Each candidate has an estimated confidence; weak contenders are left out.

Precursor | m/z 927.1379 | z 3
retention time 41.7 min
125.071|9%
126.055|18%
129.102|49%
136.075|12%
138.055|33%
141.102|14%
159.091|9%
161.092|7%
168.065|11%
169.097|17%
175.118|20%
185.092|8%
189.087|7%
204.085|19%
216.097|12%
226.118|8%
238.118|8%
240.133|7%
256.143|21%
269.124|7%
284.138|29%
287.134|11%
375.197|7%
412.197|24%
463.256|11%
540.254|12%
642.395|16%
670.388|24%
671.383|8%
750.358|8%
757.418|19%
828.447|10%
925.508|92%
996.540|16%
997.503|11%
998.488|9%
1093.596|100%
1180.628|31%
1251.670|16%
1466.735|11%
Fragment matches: y1+ +R at 175.118, y3+ +AE at 375.197, y6+ +PVV at 670.388, y7+ +S at 757.418, y8+ +A at 828.447, y9+ +P at 925.508, y9++ at 463.256, y10+ +A at 996.540, y11+ +P at 1093.596, y12+ +S at 1180.628, y13+ +A at 1251.670, b2+ +TS at 189.087, y2-NH3+ at 287.134, a2+ at 161.092, internal PA-CO at 141.102, internal PA at 169.097, internal SP at 185.092, internal SQ at 216.097, internal APA at 240.133, internal PW-CO at 256.143, internal PW at 284.138, internal PWQ at 412.197, internal PWQQ at 540.254, imm. W at 159.091
Ranked matches:
1. TSPWQQKEEAKSQASPAPASPVVAER	high
Modifications: none | Chemical formula: C120H191N35O41 | Precursor error: -0.6 ppm | Explained intensity: 69% | Bonds covered: 11 of 25 | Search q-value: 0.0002 | Order not shown by the fragments: T1-S2, P3-Q13, P21-V23, A24-E25

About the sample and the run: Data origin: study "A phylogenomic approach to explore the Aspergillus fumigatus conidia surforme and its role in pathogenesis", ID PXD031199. Sample details: material: conidial surface peptides (trypsin shaving); medium: potato dextrose agar. The proteins were cleaved with trypsin. Measured on Q Exactive HF.